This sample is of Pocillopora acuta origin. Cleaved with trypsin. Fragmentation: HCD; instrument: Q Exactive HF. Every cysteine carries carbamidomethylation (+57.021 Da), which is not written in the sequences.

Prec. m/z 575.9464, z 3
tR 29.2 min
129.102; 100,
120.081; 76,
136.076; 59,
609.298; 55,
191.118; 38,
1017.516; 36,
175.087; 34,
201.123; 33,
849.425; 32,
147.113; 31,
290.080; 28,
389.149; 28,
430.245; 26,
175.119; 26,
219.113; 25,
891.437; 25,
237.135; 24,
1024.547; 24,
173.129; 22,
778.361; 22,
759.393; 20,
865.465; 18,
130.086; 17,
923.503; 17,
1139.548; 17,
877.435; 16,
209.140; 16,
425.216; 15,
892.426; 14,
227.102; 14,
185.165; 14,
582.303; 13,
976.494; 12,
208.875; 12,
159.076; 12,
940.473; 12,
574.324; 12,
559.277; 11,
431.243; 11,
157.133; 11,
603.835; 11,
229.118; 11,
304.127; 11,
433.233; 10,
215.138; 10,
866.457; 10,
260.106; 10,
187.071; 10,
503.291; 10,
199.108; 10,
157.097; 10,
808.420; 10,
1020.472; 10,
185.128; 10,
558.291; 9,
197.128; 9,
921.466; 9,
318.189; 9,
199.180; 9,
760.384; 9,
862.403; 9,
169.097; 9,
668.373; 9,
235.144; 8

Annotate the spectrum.
147.11 → y1 +K
430.25 → y3 +PW
891.44 → y7
1020.47 → y8 +E
559.28 → y9++ +P
237.14 → b2 +HV
609.30 → b6
892.43 → b9 +PEG
129.10 → y1-H2O
130.09 → y1-NH3
318.19 → b3-H2O
209.14 → a2
120.08 → imm(F)

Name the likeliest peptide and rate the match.
* HVVSADPEGEQFPWK | firm

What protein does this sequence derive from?
Nucleoredoxin (pdam_00013998, A0A3M6TIK7, Pocillopora damicornis), residues 273 to 287 (shared; other genes: 1).

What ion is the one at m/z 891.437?
Identity of m/z 891.437: y7 - the last 7 residues (GEQFPWK), charge 1+.

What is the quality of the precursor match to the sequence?
Calculation gives m/z 575.9459, hence an error of +0.9 ppm.